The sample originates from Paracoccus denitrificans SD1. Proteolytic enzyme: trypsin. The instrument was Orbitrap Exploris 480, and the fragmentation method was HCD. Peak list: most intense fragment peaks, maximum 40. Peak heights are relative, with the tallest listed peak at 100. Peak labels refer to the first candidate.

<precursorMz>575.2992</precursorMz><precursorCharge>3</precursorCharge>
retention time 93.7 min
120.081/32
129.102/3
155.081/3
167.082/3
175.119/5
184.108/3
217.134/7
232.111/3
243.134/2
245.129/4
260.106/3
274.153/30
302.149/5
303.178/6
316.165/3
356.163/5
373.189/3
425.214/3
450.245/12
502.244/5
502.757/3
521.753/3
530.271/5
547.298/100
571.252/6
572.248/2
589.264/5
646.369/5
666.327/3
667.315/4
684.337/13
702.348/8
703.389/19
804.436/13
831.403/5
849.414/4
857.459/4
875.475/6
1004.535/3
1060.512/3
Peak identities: 120.081: immonium F; 175.119: y1; 217.134: int(PF-28); 232.111: a2; 243.134: int(IE); 245.129: int(PF); 260.106: b2; 274.153: y5(2+); 303.178: y3; 316.165: int(PFA); 356.163: b3-17; 373.189: b3; 450.245: y4; 530.271: y5-17; 547.298: y5; 571.252: b5-18; 589.264: b5; 646.369: y6; 684.337: b6-18; 702.348: b6; 703.389: y7; 804.436: y8; 831.403: b7-18; 849.414: b7; 857.459: y9-18; 875.475: y9; 1004.535: y10-18; 1060.512: b10-18
Proposed sequence: QMIESIFATGVPFAGR
Est. probability: 99%
Calculated monoisotopic mass: 1722.8763 Da; Error: -0.3 ppm; Explained intensity: 89%; Protein: Inositol-1-monophosphatase (Pden_0707, A1AZX5); Location: 148-163; Order not fixed by the main ion series: Q1-M2, E4-S5, A14-G15